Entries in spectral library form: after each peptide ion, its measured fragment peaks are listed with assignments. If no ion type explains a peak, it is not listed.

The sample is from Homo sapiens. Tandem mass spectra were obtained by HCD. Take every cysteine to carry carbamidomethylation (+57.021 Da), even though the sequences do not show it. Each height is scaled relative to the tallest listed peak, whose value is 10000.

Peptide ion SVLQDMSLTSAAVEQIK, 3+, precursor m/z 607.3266
[129.103,1061](y1-H2O) [130.087,569](y1-NH3) [147.114,1485](y1) [159.114,7279](a2) [187.109,5187](b2) [242.152,976](int AAV) [260.197,906](y2) [300.192,736](b3)
[357.179,3356](int LQD) [388.259,1358](y3) [517.300,2927](y4) [616.370,5429](y5) [687.411,10000](y6) [758.437,2979](y7) [845.472,4487](y8) [946.526,3320](y9)
[1044.492,788](b10-H2O)
Match confidence: 0.99

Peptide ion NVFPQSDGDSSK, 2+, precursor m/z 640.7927
[120.081,2534](Imm-F) [129.102,1036](y1-H2O) [130.087,489](y1-NH3) [147.113,852](y1) [186.124,10000](a2) [198.124,374](int PQ-CO) [214.119,4880](b2) [226.119,1311](int PQ)
[234.145,507](y2) [313.152,301](int PQS) [321.177,1182](y3) [333.194,310](a3) [343.177,428](b3-H2O) [344.162,283](b3-NH3) [361.187,1591](b3) [403.173,253](y8-H2O^2)
[428.178,521](int PQSD) [451.701,257](y9-H2O^2) [452.188,754](y9-NH3^2) [460.701,3464](y9^2) [493.225,1721](y5) [534.236,809](y10^2)
Match confidence: 0.99

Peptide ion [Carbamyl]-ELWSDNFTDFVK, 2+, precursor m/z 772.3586
[120.081,345](Imm-F) [129.102,649](y1-H2O) [130.087,1020](y1-NH3) [145.061,1732](a1) [147.113,1815](y1) [159.092,10000](Imm-W) [173.056,8398](b1) [230.077,277](int DN)
[246.182,1366](y2) [258.145,413](a2) [262.118,478](int NF) [263.103,373](int DF) [272.175,1038](int LW-CO) [274.119,371](int WS) [286.140,2247](b2) [300.171,1028](int LW)
[317.111,691](int SDN) [346.139,355](int FTD-H2O) [364.150,1040](int FTD) [393.250,2255](y3) [464.176,587](int SDNF) [472.219,334](b3) [478.194,539](int DNFT) [508.277,1488](y4)
[609.324,1835](y5) [756.394,643](y6) [870.438,1606](y7) [935.392,289](b7) [985.465,1864](y8) [1054.482,811](y9-H2O) [1055.469,288](y9-NH3) [1072.496,4573](y9)
[1240.570,406](y10-H2O) [1241.557,288](y10-NH3) [1258.571,1364](y10)
Match confidence: 0.99

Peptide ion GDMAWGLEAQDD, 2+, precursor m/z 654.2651
[134.045,6484](y1) [143.118,1141](int GL-CO) [159.092,4282](Imm-W) [171.113,2893](int GL) [200.103,5752](int AQ) [215.139,2498](int LE-CO) [231.061,1888](y2-H2O) [243.133,948](int LE)
[249.072,7065](y2) [258.124,2269](int AW) [276.101,889](a3) [300.157,2404](int GLE) [304.096,10000](b3) [311.135,3657](int EAQ-H2O) [315.131,932](int AQD) [329.145,1808](int EAQ)
[347.138,2222](a4) [359.119,5405](y3-H2O) [360.106,2537](y3-NH3) [371.193,3560](int GLEA) [375.134,4934](b4) [377.129,4773](y3) [431.139,894](y4-NH3) [448.167,2561](y4)
[486.236,1711](int WGLE) [533.218,2412](a5) [561.209,3545](b5) [577.210,2268](y5) [713.305,769](b7-H2O) [731.319,2507](b7) [747.310,1764](y7) [860.363,790](b8)
[933.400,2654](y8)
Match confidence: 0.99

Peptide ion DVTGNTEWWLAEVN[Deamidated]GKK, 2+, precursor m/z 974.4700
[129.102,10000](y1-H2O) [130.086,4243](y1-NH3) [147.112,9126](y1) [159.091,2573](Imm-W) [187.107,7973](a2) [215.102,3824](b2) [273.119,2413](int TGN) [332.229,5842](y3)
[447.256,9145](y4) [546.322,3747](y5) [588.255,1356](b6) [657.356,3161](y6-H2O) [675.369,2630](y6) [746.404,4122](y7) [859.491,3598](y8) [1045.568,4636](y9)
[1231.652,2935](y10)
Match confidence: 0.99